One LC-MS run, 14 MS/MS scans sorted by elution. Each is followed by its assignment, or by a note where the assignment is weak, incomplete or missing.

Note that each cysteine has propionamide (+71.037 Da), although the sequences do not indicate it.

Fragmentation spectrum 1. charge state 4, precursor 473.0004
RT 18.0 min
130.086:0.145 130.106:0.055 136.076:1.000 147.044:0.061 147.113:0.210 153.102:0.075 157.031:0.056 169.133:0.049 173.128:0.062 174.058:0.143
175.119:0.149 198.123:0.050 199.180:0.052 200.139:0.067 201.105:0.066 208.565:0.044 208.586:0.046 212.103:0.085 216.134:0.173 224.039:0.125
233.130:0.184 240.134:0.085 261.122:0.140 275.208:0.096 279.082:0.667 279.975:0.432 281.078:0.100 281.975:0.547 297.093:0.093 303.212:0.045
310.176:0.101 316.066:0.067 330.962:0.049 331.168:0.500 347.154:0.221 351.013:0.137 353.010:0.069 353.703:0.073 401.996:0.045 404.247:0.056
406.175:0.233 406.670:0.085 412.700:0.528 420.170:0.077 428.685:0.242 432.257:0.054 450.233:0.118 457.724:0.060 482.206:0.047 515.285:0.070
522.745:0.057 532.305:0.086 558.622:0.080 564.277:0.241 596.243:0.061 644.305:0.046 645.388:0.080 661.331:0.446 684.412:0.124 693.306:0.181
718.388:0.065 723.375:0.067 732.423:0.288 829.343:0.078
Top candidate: SKPMKEDNNLSLQEKK
Estimated probability: 0.90
Competing matches: none in contention
PTMs: none
Explained intensity: 15%
Backbone bonds with an ion: 9 of 15
Protein match: Ras GTPase-activating-like protein IQGAP1 (Iqgap1, Q9JKF1)
Peak identities:
130.086:0.145[y1-NH3] 130.106:0.055[?] 136.076:1.000[?] 147.044:0.061[?] 147.113:0.210[y1] 153.102:0.075[?] 157.031:0.056[?] 169.133:0.049[?] 173.128:0.062[?] 174.058:0.143[?]
175.119:0.149[?] 198.123:0.050[b2-H2O] 199.180:0.052[?] 200.139:0.067[?] 201.105:0.066[?] 208.565:0.044[?] 208.586:0.046[?] 212.103:0.085[?] 216.134:0.173[b2] 224.039:0.125[?]
233.130:0.184[?] 240.134:0.085[?] 261.122:0.140[?] 275.208:0.096[y2] 279.082:0.667[?] 279.975:0.432[?] 281.078:0.100[?] 281.975:0.547[?] 297.093:0.093[?] 303.212:0.045[?]
310.176:0.101[?] 316.066:0.067[?] 330.962:0.049[?] 331.168:0.500[?] 347.154:0.221[?] 351.013:0.137[?] 353.010:0.069[?] 353.703:0.073[?] 401.996:0.045[?] 404.247:0.056[y3]
406.175:0.233[?] 406.670:0.085[?] 412.700:0.528[?] 420.170:0.077[?] 428.685:0.242[?] 432.257:0.054[?] 450.233:0.118[?] 457.724:0.060[?] 482.206:0.047[?] 515.285:0.070[y4-NH3]
522.745:0.057[b9^2] 532.305:0.086[y4] 558.622:0.080[y14^3] 564.277:0.241[?] 596.243:0.061[?] 644.305:0.046[?] 645.388:0.080[y5] 661.331:0.446[?] 684.412:0.124[?] 693.306:0.181[?]
718.388:0.065[?] 723.375:0.067[y12^2] 732.423:0.288[y6] 829.343:0.078[?]

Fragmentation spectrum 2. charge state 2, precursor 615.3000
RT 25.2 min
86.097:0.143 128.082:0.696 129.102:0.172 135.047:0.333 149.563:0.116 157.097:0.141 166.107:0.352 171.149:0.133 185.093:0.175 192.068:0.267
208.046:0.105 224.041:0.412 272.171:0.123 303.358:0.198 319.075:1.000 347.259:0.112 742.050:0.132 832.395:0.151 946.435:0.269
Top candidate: SPVNGSLCEPR
Estimated probability: 0.90
Competing matches: none in contention
PTMs: only the fixed ones
Explained intensity: 20%
Backbone bonds with an ion: 4 of 10
Protein match: Nuclear envelope pore membrane protein POM 121 (Pom121, Q8K3Z9)
Peak identities:
86.097:0.143[immonium L/I] 128.082:0.696[?] 129.102:0.172[?] 135.047:0.333[?] 149.563:0.116[?] 157.097:0.141[a2] 166.107:0.352[?] 171.149:0.133[?] 185.093:0.175[b2] 192.068:0.267[?]
208.046:0.105[?] 224.041:0.412[?] 272.171:0.123[y2] 303.358:0.198[?] 319.075:1.000[?] 347.259:0.112[?] 742.050:0.132[?] 832.395:0.151[y7] 946.435:0.269[y8]

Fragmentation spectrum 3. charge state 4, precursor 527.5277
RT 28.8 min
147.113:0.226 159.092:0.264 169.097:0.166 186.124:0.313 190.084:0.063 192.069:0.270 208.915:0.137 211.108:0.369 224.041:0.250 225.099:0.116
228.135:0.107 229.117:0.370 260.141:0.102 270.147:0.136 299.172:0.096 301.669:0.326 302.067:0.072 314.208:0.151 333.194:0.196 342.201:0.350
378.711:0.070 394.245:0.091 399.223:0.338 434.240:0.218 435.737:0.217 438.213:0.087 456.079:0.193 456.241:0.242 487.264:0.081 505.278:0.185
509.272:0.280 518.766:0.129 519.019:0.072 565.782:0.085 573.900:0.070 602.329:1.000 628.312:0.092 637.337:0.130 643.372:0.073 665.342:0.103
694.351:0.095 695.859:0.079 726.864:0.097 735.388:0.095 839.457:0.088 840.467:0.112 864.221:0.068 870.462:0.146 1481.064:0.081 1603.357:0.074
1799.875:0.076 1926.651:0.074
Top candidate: QGLLDKHGKPTDNTPATWK
Estimated probability: 0.90
Competing matches: none in contention
PTMs: none
Explained intensity: 48%
Backbone bonds with an ion: 8 of 18
Protein match: H/ACA ribonucleoprotein complex subunit DKC1 (Dkc1, Q9ESX5)
Peak identities:
147.113:0.226[y1] 159.092:0.264[immonium W] 169.097:0.166[?] 186.124:0.313[?] 190.084:0.063[?] 192.069:0.270[?] 208.915:0.137[?] 211.108:0.369[?] 224.041:0.250[?] 225.099:0.116[?]
228.135:0.107[?] 229.117:0.370[?] 260.141:0.102[?] 270.147:0.136[TPA internal] 299.172:0.096[b3] 301.669:0.326[y5^2] 302.067:0.072[?] 314.208:0.151[?] 333.194:0.196[y2] 342.201:0.350[LLD internal]
378.711:0.070[?] 394.245:0.091[b4-H2O] 399.223:0.338[GLLD internal] 434.240:0.218[y3] 435.737:0.217[?] 438.213:0.087[DKHG internal] 456.079:0.193[?] 456.241:0.242[?] 487.264:0.081[y4-H2O] 505.278:0.185[y4]
509.272:0.280[b5-H2O] 518.766:0.129[?] 519.019:0.072[?] 565.782:0.085[y10^2] 573.900:0.070[?] 602.329:1.000[y5] 628.312:0.092[?] 637.337:0.130[b12-NH3^2] 643.372:0.073[?] 665.342:0.103[?]
694.351:0.095[b13-NH3^2] 695.859:0.079[?] 726.864:0.097[y13^2] 735.388:0.095[?] 839.457:0.088[?] 840.467:0.112[?] 864.221:0.068[?] 870.462:0.146[?] 1481.064:0.081[?] 1603.357:0.074[?]
1799.875:0.076[?] 1926.651:0.074[?]

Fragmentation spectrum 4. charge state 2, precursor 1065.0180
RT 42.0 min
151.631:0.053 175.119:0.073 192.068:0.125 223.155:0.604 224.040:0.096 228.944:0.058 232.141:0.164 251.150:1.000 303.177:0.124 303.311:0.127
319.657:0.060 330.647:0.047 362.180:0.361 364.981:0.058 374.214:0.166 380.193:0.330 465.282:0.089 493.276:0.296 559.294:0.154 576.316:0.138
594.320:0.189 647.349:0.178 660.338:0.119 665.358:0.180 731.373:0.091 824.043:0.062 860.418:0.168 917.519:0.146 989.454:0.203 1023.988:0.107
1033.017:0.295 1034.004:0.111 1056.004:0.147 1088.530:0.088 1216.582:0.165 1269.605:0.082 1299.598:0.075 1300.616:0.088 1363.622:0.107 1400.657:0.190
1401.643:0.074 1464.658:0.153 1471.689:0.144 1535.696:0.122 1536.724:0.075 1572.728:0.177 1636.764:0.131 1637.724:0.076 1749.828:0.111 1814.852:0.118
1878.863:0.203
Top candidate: no peptide assigned

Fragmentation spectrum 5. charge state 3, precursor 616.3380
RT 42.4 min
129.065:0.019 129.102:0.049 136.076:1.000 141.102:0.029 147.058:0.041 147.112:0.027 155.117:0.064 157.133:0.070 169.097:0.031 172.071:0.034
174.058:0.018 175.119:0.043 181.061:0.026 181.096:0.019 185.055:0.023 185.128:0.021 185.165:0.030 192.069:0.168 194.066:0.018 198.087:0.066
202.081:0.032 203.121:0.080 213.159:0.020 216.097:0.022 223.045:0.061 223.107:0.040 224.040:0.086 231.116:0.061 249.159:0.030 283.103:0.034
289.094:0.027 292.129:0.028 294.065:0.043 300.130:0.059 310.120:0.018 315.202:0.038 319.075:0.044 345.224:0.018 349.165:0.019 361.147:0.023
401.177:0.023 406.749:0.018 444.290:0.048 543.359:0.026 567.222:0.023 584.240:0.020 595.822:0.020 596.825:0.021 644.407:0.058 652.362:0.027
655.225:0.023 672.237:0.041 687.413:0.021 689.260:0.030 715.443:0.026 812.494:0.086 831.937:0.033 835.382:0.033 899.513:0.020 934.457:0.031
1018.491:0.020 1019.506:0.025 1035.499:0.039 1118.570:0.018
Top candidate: ALSYRDEVTPATVVVAR
Estimated probability: 0.99
Competing matches: none in contention
PTMs: none
Explained intensity: 50%
Backbone bonds with an ion: 10 of 16
Protein match: Abnormal spindle-like microcephaly-associated protein homolog (Aspm, Q8CJ27)
Peak identities:
129.065:0.019[?] 129.102:0.049[?] 136.076:1.000[immonium Y] 141.102:0.029[PA-CO internal] 147.058:0.041[?] 147.112:0.027[?] 155.117:0.064[?] 157.133:0.070[a2] 169.097:0.031[PA internal] 172.071:0.034[?]
174.058:0.018[?] 175.119:0.043[y1] 181.061:0.026[?] 181.096:0.019[?] 185.055:0.023[?] 185.128:0.021[b2] 185.165:0.030[?] 192.069:0.168[?] 194.066:0.018[?] 198.087:0.066[?]
202.081:0.032[?] 203.121:0.080[?] 213.159:0.020[?] 216.097:0.022[?] 223.045:0.061[?] 223.107:0.040[?] 224.040:0.086[?] 231.116:0.061[?] 249.159:0.030[?] 283.103:0.034[?]
289.094:0.027[?] 292.129:0.028[?] 294.065:0.043[?] 300.130:0.059[?] 310.120:0.018[?] 315.202:0.038[?] 319.075:0.044[?] 345.224:0.018[y3] 349.165:0.019[?] 361.147:0.023[?]
401.177:0.023[RDE internal] 406.749:0.018[y8^2] 444.290:0.048[y4] 543.359:0.026[y5] 567.222:0.023[?] 584.240:0.020[?] 595.822:0.020[?] 596.825:0.021[?] 644.407:0.058[y6] 652.362:0.027[?]
655.225:0.023[?] 672.237:0.041[?] 687.413:0.021[?] 689.260:0.030[?] 715.443:0.026[y7] 812.494:0.086[y8] 831.937:0.033[y15^2] 835.382:0.033[b7] 899.513:0.020[?] 934.457:0.031[b8]
1018.491:0.020[b9-NH3] 1019.506:0.025[?] 1035.499:0.039[b9] 1118.570:0.018[?]

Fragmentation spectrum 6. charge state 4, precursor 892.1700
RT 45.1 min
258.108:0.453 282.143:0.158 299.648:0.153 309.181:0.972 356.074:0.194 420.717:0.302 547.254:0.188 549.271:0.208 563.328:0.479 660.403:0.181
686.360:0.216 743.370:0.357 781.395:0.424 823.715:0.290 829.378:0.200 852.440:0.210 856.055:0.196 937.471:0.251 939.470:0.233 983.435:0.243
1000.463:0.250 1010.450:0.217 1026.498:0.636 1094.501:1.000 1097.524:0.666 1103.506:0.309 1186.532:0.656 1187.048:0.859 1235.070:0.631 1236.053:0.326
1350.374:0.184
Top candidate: QEPVKTEMGPPPSPASTCSDASSIASSASMPYKR
Estimated probability: 0.90
Competing matches: none in contention
PTMs: only the fixed ones
Explained intensity: 62%
Backbone bonds with an ion: 12 of 33
Protein match: E3 ubiquitin-protein ligase UBR5 (Ubr5, Q80TP3)
Peak identities:
258.108:0.453[b2] 282.143:0.158[PPS internal] 299.648:0.153[?] 309.181:0.972[?] 356.074:0.194[?] 420.717:0.302[?] 547.254:0.188[?] 549.271:0.208[b10^2] 563.328:0.479[y4] 660.403:0.181[?]
686.360:0.216[?] 743.370:0.357[?] 781.395:0.424[y6] 823.715:0.290[y24^3] 829.378:0.200[?] 852.440:0.210[y7] 856.055:0.196[y25^3] 937.471:0.251[?] 939.470:0.233[y8] 983.435:0.243[b9-NH3]
1000.463:0.250[b9] 1010.450:0.217[y19^2] 1026.498:0.636[y9] 1094.501:1.000[y21^2] 1097.524:0.666[b10] 1103.506:0.309[y32^3] 1186.532:0.656[y23^2] 1187.048:0.859[?] 1235.070:0.631[b24^2] 1236.053:0.326[?]
1350.374:0.184[?]

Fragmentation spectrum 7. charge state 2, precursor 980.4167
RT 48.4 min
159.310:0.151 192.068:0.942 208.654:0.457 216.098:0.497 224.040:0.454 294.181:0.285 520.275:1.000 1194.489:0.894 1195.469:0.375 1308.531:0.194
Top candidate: SQSTTFNPDDMSEPEFK
Estimated probability: 0.90
Competing matches: none in contention
PTMs: none
Explained intensity: 55%
Backbone bonds with an ion: 5 of 16
Protein match: Liprin-beta-1 (Ppfibp1, Q8C8U0)
Peak identities:
159.310:0.151[?] 192.068:0.942[?] 208.654:0.457[?] 216.098:0.497[b2] 224.040:0.454[?] 294.181:0.285[y2] 520.275:1.000[y4] 1194.489:0.894[y10] 1195.469:0.375[?] 1308.531:0.194[y11]

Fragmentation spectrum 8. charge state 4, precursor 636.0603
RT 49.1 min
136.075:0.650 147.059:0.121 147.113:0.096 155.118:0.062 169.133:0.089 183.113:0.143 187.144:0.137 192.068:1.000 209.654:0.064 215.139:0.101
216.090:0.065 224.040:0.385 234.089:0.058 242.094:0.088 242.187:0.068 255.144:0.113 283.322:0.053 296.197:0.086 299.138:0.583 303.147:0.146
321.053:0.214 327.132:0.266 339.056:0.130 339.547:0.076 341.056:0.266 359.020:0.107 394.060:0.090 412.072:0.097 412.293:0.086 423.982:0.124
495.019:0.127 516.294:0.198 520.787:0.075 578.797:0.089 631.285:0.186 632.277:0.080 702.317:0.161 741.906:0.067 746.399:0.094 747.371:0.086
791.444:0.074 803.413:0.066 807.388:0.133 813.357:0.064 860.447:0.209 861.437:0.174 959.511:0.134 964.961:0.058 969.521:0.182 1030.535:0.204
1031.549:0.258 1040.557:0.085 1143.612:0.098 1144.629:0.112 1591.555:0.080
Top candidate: no peptide assigned
Seems to contain ions of: KLAVNMVPFPR (2+), giving b2 242.187, b4 412.293, y4 516.294, y6 746.399, y7 860.447, y8 959.511

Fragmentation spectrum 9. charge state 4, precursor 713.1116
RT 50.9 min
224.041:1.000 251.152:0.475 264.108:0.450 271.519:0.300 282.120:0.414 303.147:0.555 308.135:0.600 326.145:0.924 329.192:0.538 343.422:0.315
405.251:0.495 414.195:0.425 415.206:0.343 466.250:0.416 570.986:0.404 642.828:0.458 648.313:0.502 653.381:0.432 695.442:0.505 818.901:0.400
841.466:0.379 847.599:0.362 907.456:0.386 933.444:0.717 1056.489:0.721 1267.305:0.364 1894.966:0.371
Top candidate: STHPPPLPAKEEPVEALTSSWEHGPR
Estimated probability: 0.60
Competing matches: none in contention
Peak identities:
224.041:1.000[?] 251.152:0.475[?] 264.108:0.450[?] 271.519:0.300[?] 282.120:0.414[?] 303.147:0.555[?] 308.135:0.600[b3-H2O] 326.145:0.924[b3] 329.192:0.538[y3] 343.422:0.315[?]
405.251:0.495[PPPL internal] 414.195:0.425[?] 415.206:0.343[?] 466.250:0.416[y4] 570.986:0.404[?] 642.828:0.458[b12^2] 648.313:0.502[?] 653.381:0.432[?] 695.442:0.505[?] 818.901:0.400[?]
841.466:0.379[?] 847.599:0.362[?] 907.456:0.386[?] 933.444:0.717[?] 1056.489:0.721[y9] 1267.305:0.364[?] 1894.966:0.371[b18]

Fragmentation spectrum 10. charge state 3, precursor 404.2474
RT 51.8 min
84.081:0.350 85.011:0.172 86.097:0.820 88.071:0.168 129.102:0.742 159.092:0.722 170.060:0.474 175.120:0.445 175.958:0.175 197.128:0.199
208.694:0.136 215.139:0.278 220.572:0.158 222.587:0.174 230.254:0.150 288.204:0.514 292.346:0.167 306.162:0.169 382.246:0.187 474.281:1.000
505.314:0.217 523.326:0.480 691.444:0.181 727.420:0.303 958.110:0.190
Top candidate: no reliable match

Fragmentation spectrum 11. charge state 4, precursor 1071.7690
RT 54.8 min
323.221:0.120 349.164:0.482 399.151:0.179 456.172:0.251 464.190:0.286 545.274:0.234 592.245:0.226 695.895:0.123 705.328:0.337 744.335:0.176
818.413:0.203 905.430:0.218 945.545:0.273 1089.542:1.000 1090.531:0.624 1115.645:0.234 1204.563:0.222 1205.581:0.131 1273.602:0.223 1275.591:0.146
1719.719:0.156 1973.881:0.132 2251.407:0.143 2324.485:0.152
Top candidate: VLKVDGAYVAVKFPGTSTNTTCQNSSGPDADPSSLLQDCR
Estimated probability: 0.90
Competing matches: none in contention
PTMs: only the fixed ones
Explained intensity: 66%
Backbone bonds with an ion: 12 of 39
Protein match: E3 ubiquitin-protein ligase UBR5 (Ubr5, Q80TP3)
Peak identities:
323.221:0.120[?] 349.164:0.482[y2] 399.151:0.179[PDAD internal] 456.172:0.251[?] 464.190:0.286[y3] 545.274:0.234[y9^2] 592.245:0.226[y4] 695.895:0.123[b13^2] 705.328:0.337[y5] 744.335:0.176[y13^2]
818.413:0.203[y6] 905.430:0.218[?] 945.545:0.273[b9] 1089.542:1.000[y9] 1090.531:0.624[?] 1115.645:0.234[b11] 1204.563:0.222[y10] 1205.581:0.131[?] 1273.602:0.223[?] 1275.591:0.146[y11]
1719.719:0.156[?] 1973.881:0.132[?] 2251.407:0.143[?] 2324.485:0.152[?]

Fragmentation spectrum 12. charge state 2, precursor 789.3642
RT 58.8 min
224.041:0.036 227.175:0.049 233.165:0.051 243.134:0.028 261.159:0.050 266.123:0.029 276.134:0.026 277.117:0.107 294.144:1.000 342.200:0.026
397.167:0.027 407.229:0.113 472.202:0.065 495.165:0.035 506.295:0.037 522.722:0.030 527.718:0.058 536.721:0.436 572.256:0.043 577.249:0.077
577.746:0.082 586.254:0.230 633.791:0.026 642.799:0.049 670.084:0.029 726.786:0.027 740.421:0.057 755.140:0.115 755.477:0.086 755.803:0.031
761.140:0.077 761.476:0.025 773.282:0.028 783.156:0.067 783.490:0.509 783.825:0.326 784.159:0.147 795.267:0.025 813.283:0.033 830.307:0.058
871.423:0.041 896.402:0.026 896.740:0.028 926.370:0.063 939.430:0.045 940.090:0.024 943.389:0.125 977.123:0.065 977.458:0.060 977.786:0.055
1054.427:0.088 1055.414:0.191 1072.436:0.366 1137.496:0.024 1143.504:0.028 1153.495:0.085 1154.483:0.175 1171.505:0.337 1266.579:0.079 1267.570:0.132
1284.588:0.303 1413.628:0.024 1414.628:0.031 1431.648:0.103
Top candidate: no peptide assigned

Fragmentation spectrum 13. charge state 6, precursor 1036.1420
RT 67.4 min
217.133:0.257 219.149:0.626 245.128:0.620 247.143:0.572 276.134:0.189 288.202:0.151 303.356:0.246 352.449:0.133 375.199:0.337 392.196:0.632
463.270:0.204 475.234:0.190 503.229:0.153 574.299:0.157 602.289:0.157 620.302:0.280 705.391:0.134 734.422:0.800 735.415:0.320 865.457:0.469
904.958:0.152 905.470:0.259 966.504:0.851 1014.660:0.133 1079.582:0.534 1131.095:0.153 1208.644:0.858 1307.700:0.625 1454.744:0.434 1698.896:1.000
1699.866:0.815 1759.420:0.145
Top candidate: unknown
Seems to contain ions of: VFQPFFVELTMPYSVIR (2+), giving b2 247.143, y2 288.202, y6 734.422, b7 865.457, y8 966.504, y11 1307.700, y14 1698.896

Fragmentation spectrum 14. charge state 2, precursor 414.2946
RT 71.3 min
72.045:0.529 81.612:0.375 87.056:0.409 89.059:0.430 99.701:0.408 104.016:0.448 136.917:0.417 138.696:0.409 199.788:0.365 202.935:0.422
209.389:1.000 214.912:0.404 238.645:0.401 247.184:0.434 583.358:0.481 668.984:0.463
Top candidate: AVLKRIK
Estimated probability: 0.35
Competing matches: none in contention
Peak identities: no assignments

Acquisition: Sample species: Mus musculus. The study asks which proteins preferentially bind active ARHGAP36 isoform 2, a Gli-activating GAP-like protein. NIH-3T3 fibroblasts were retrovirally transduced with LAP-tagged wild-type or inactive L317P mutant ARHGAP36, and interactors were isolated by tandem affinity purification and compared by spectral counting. NIH-3T3 cells expressing LAP-tagged ARHGAP36 (24 h post-transduction) lysed; anti-GFP capture, PreScission elution, S-protein agarose purification; on-bead DTT/acrylamide reduction-alkylation and Trypsin/LysC digestion; nanoLC-MS/MS (Q Exactive HF-X or Orbitrap Fusion), Byonic search, spectral counting. Experimental condition: strain: NIH-3T3; material: fibroblast cells; treatment: retroviral transduction of ARHGAP36-LAP; time: 24 hours after transduction; medium: DMEM with 10% calf serum; extract: LAP tandem affinity purification (anti-GFP and S-protein beads), on-bead digest. Protease: trypsin.